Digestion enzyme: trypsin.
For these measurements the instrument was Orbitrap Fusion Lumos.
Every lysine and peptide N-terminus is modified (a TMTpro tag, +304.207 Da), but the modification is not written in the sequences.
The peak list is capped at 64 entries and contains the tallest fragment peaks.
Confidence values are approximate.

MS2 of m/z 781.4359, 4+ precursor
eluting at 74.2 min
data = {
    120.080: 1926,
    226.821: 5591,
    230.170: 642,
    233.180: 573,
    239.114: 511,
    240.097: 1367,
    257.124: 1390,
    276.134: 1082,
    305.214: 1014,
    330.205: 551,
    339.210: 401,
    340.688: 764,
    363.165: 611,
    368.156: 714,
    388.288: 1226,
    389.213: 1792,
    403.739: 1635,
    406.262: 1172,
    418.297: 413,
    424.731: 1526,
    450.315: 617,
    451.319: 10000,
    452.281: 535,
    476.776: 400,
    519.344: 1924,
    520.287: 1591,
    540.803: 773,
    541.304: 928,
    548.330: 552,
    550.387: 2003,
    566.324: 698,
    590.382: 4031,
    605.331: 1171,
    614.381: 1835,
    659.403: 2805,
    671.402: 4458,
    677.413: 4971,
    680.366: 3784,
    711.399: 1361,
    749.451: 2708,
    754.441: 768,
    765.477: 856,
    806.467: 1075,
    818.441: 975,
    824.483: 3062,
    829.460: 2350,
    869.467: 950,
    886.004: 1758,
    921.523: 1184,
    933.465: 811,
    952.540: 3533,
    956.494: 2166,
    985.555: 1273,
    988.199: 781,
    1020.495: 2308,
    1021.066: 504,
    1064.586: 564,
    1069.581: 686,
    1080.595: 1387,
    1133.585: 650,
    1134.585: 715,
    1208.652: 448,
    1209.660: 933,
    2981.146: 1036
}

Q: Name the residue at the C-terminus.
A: That is lysine (K).

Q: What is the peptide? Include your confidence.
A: FNNPAYDKVLAQASTENTVK, 0.99

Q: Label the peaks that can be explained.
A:
y1: 451.319
b3: 680.366
b9^2: 829.460
y2: 550.387
immonium F: 120.080
b10^2: 886.004
int. YDK: 711.399
b12^2: 985.555
b11^2: 921.523
cleaved tag: 305.214
y4: 765.477
b2: 566.324
b14^2: 1064.586
b1: 452.281
b13^2: 1021.066

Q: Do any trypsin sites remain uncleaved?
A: 1 left uncut: after K8.

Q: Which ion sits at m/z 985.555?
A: It is b12^2 at m/z 985.555: the first 12 residues (FNNPAYDKVLAQ), charge 2+.

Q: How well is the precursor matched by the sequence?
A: The mass error is -2.7 ppm, as the calculated m/z is 781.4380.

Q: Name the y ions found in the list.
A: y1, y2 and y4.